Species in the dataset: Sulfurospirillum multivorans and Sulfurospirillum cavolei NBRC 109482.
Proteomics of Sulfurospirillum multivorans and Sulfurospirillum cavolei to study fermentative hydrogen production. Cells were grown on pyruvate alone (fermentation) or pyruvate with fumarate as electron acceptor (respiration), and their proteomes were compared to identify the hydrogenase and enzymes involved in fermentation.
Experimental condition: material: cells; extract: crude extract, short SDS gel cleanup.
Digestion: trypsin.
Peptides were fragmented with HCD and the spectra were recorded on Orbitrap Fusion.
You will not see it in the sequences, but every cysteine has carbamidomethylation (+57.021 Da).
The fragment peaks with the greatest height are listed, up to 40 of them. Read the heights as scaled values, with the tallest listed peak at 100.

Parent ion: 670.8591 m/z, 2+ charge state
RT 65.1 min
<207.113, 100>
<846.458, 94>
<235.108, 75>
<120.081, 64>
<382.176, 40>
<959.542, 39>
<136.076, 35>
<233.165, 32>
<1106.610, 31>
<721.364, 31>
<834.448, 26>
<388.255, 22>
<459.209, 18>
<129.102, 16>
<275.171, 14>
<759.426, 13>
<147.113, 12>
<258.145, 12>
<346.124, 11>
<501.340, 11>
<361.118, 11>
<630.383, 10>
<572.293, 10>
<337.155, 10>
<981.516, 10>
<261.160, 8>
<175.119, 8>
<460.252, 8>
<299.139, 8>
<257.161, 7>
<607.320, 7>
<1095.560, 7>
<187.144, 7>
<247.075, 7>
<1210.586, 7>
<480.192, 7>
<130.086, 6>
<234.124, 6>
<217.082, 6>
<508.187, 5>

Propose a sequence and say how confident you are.
1) SFFISEEILQK - almost certain, 99%

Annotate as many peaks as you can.
120.081 = imm. F, 129.102 = y1-18, 130.086 = y1-17, 147.113 = y1, 207.113 = a2, 217.082 = SE internal, 233.165 = FI-28 internal, 235.108 = b2, 257.161 = y2-18, 258.145 = y2-17, 261.160 = FI internal, 275.171 = y2, 346.124 = SEE internal, 382.176 = b3, 388.255 = y3, 459.209 = ISEE internal, 501.340 = y4, 630.383 = y5, 759.426 = y6, 846.458 = y7, 959.542 = y8, 1106.610 = y9

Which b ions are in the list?
b2 and b3.

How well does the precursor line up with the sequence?
The computed m/z is 670.8585; the error is therefore +1.0 ppm.

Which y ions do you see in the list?
y1, y2, y3, y4, y5, y6, y7, y8 and y9.

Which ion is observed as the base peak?
What appears at m/z 207.113 is a2, namely the first 2 residues (SF), charge 1+, minus CO.